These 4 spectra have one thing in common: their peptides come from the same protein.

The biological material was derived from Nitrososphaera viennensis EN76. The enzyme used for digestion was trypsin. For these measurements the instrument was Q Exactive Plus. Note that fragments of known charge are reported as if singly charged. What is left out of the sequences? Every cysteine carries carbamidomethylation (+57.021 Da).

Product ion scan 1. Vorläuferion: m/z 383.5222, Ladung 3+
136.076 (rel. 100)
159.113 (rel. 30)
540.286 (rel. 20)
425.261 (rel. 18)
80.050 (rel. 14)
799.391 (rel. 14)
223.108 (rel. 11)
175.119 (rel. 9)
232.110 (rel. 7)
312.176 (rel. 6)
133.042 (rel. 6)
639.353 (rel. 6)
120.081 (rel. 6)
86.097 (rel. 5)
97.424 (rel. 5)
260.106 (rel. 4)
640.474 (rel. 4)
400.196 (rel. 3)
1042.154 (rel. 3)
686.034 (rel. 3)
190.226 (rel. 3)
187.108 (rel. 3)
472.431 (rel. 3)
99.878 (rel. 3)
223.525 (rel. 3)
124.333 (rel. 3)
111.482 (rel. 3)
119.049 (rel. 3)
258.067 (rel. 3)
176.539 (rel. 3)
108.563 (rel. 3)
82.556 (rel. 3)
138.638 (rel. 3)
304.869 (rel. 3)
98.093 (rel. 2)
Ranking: {"YSVCVDLHR": "99%"}
Marked peaks:
- y(1), 175.119
- y(2), 312.176
- y(3), 425.261
- y(4), 540.286
- y(5), 639.353
- y(6), 799.391
- y(6)^2, 400.196
- a(2), 223.108
- internal-SV-28, 159.113
- internal-SV, 187.108
- internal-VC-28, 232.110
- internal-VC, 260.106
- immonium L/I, 86.097
- immonium C(cam), 133.042
- immonium Y, 136.076

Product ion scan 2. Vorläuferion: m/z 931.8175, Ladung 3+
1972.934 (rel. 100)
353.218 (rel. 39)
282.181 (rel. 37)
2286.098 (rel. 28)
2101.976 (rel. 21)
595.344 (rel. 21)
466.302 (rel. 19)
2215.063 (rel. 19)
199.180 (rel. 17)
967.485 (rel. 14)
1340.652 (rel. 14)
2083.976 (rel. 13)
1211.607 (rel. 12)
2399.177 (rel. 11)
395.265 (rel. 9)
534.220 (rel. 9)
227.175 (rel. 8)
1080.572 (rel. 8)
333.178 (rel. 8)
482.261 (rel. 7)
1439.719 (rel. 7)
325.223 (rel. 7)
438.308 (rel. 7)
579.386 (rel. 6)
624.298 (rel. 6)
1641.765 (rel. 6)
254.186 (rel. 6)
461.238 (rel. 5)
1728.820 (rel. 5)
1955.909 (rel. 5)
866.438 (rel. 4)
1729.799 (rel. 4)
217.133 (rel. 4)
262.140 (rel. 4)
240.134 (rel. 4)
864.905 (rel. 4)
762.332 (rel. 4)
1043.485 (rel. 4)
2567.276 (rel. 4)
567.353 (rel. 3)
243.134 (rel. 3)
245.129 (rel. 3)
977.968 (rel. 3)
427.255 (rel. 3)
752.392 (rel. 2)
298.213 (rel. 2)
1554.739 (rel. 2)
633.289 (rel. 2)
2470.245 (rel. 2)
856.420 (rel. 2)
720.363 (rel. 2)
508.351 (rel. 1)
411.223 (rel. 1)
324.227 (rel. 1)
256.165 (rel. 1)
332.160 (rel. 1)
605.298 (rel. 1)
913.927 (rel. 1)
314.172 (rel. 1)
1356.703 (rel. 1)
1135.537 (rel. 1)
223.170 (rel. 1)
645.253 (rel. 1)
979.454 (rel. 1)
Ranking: {"LLPAIALEPFSSDVEMLTNKYQADK": "99%"}
Marked peaks:
- y(2), 262.140
- y(3), 333.178
- y(4), 461.238
- y(5), 624.298
- y(6), 752.392
- y(7), 866.438
- y(8), 967.485
- y(9), 1080.572
- y(10), 1211.607
- y(11), 1340.652
- y(12), 1439.719
- y(12)^2, 720.363
- y(13), 1554.739
- y(14), 1641.765
- y(15), 1728.820
- y(15)^2, 864.905
- y(17), 1972.934
- y(18), 2101.976
- y(19), 2215.063
- y(20), 2286.098
- y(21), 2399.177
- y(23), 2567.276
- b(2), 227.175
- b(3), 324.227
- b(4), 395.265
- b(5), 508.351
- b(6), 579.386
- y(17)-17, 1955.909
- y(17)-18^2, 977.968
- y(18)-18, 2083.976
- a(2), 199.180
- internal-PF-28, 217.133
- internal-LE, 243.134
- internal-PF, 245.129
- internal-AIA, 256.165
- internal-LPA, 282.181
- internal-IAL, 298.213
- internal-ALE, 314.172
- internal-PFS, 332.160
- internal-PAIA, 353.218
- internal-ALEP, 411.223
- internal-IALE, 427.255
- internal-PAIAL, 466.302
- internal-PFSSD, 534.220
- internal-PAIALE, 595.344
- internal-PFSSDV, 633.289

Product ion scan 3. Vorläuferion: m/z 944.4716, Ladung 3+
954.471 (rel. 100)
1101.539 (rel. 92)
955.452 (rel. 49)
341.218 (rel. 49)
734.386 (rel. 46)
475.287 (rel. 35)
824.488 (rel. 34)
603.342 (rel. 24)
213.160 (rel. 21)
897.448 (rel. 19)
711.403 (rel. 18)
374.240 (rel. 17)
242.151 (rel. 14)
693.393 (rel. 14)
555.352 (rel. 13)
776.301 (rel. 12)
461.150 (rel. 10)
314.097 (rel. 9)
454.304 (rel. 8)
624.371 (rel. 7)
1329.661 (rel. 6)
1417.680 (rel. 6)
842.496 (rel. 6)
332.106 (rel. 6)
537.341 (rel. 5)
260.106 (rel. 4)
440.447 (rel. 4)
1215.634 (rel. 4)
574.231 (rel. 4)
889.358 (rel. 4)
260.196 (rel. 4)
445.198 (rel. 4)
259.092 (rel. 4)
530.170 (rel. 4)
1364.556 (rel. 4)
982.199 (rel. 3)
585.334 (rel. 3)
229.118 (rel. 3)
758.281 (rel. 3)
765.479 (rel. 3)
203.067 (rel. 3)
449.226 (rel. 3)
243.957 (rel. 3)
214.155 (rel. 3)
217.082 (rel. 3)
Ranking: {"VIQLTSSIIDSEESDLFGYMQTNLK": "99%"}
Marked peaks:
- y(2), 260.196
- y(3), 374.240
- y(4), 475.287
- y(5), 603.342
- y(6), 734.386
- y(7), 897.448
- y(7)^2, 449.226
- y(8), 954.471
- y(9), 1101.539
- y(11), 1329.661
- b(2), 213.160
- b(3), 341.218
- b(4), 454.304
- b(5), 555.352
- b(8), 842.496
- y(5)-18, 585.334
- b(5)-18, 537.341
- b(6)-18, 624.371
- b(7)-18, 711.403
- b(8)-18, 824.488
- internal-DS, 203.067
- internal-IQ-28, 214.155
- internal-SE, 217.082
- internal-ID, 229.118
- internal-IQ, 242.151
- internal-EE, 259.092
- internal-MQ, 260.106
- internal-DSE-18, 314.097
- internal-DSE, 332.106
- internal-DSEE, 461.150

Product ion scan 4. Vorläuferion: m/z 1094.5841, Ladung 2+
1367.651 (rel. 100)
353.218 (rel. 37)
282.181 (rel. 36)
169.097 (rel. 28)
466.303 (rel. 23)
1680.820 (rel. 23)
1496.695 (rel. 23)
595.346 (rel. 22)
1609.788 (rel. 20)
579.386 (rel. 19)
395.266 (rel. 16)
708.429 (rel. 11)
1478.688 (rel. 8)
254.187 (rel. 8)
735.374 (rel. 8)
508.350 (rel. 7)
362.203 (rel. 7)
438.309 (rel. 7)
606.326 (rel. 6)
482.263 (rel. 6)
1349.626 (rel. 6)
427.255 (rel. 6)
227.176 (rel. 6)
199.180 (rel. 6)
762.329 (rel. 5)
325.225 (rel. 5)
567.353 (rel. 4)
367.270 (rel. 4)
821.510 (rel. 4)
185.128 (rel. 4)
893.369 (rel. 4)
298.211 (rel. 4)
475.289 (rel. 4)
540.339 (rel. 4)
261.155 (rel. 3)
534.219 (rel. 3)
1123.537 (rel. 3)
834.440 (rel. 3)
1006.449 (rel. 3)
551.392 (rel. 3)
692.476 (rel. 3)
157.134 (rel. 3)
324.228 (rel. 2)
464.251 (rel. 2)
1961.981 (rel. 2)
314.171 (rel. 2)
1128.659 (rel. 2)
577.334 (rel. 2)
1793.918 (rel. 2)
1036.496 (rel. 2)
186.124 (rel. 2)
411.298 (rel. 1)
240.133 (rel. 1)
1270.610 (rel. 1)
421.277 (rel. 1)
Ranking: {"LLPAIALEPFSSDVEMLTNK": "99%"}
Marked peaks:
- y(2), 261.155
- y(3), 362.203
- y(4), 475.289
- y(5), 606.326
- y(6), 735.374
- y(7), 834.440
- y(9), 1036.496
- y(10), 1123.537
- y(11), 1270.610
- y(12), 1367.651
- y(13), 1496.695
- y(14), 1609.788
- y(15), 1680.820
- y(16), 1793.918
- y(18), 1961.981
- b(2), 227.176
- b(3), 324.228
- b(4), 395.266
- b(5), 508.350
- b(6), 579.386
- b(7), 692.476
- b(8), 821.510
- y(12)-18, 1349.626
- y(13)-18, 1478.688
- a(2), 199.180
- a(4), 367.270
- a(6), 551.392
- internal-AI-28, 157.134
- internal-PA, 169.097
- internal-AI, 185.128
- internal-LPA, 282.181
- internal-IAL, 298.211
- internal-ALE, 314.171
- internal-PAIA, 353.218
- internal-IALE, 427.255
- internal-PAIAL, 466.303
- internal-PFSSD, 534.219
- internal-PAIALE, 595.346

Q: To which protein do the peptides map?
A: Putative CRISPR-associated protein Cas7 (cas7-2, A0A060HTS9).

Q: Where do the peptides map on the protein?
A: VIQLTSSIIDSEESDLFGYMQTNLK (79-103), LLPAIALEPFSSDVEMLTNK (120-139), LLPAIALEPFSSDVEMLTNKYQADK (120-144), YSVCVDLHR (163-171).

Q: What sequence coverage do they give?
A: They account for 59 of the protein's 347 residues (17%).